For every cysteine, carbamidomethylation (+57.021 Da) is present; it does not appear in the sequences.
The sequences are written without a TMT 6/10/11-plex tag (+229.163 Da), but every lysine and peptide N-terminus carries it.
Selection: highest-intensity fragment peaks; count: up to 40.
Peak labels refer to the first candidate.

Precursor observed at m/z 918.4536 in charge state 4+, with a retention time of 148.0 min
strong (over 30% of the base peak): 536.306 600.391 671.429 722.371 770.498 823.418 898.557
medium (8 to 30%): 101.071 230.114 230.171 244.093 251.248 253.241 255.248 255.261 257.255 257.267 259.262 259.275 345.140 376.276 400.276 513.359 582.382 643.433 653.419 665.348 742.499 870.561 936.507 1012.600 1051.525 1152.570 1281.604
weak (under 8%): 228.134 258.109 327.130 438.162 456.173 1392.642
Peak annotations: [(376.28, "y1"), (536.31, "y2"), (665.35, "y3"), (722.37, "y4"), (823.42, "y5"), (936.51, "y6"), (1051.53, "y7"), (1152.57, "y8"), (400.28, "b2"), (513.36, "b3"), (600.39, "b4"), (671.43, "b5"), (770.50, "b6"), (898.56, "b7"), (1012.60, "b8"), (1392.64, "y10-NH3"), (582.38, "b4-H2O"), (653.42, "b5-H2O"), (643.43, "a5"), (742.50, "a6"), (870.56, "a7"), (228.13, "internal VQ"), (230.11, "internal TQ"), (244.09, "internal QD"), (258.11, "internal QE"), (327.13, "internal TQD-H2O"), (345.14, "internal TQD"), (101.07, "immonium Q"), (230.17, "intact tag")]
Peptide: GILSAVQNSM(ox)DDLTQDQTVQETDITGECK (confidence 99%)
Explained intensity: 80%
Bond coverage: 15 of 28
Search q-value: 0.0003
Neutral mass: 3669.785 Da

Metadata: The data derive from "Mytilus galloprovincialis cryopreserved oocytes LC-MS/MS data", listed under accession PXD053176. Species: Mytilus galloprovincialis. The sample: material: oocytes; multiplexed conditions: seawater control, DMSO 1.5 M, ethylene glycol 1.5 M, each cryoprotectant with flash freezing or monitored slow freezing; fraction: 4. Digested with trypsin. The instrument in this experiment was LTQ Orbitrap Elite.